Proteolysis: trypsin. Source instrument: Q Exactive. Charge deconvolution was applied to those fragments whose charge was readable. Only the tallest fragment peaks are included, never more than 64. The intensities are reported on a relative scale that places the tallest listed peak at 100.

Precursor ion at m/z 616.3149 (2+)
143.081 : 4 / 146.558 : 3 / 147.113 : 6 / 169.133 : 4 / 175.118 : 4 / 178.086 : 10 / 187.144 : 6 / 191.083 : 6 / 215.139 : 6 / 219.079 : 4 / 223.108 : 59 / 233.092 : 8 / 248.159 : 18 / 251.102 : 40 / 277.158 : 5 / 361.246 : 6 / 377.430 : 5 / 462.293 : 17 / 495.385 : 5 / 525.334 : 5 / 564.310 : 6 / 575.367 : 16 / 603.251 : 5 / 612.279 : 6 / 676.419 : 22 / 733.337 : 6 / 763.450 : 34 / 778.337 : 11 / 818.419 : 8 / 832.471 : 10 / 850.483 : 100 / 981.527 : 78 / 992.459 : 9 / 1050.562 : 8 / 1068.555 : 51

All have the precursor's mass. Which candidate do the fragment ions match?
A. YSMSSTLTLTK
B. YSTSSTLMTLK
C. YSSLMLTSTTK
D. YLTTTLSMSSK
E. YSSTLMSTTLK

(A)
Matched b and y ion counts: 11 for A, 5 for B, 5 for C, 3 for D and 6 for E.

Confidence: 99%
Peak annotations: y(8) (850.483), y(9) (981.527), a(2) (223.108), y(10) (1068.555), b(2) (251.102), y(7) (763.450), y(6) (676.419), y(2) (248.159), y(4) (462.293), y(5) (575.367), y(8)-H2O (832.471), b(2)-H2O (233.092), y(10)-H2O (1050.562), internal TL-CO (187.144), y(3) (361.246), internal TL (215.139), y(1) (147.113), internal SM-CO (191.083), internal SM (219.079)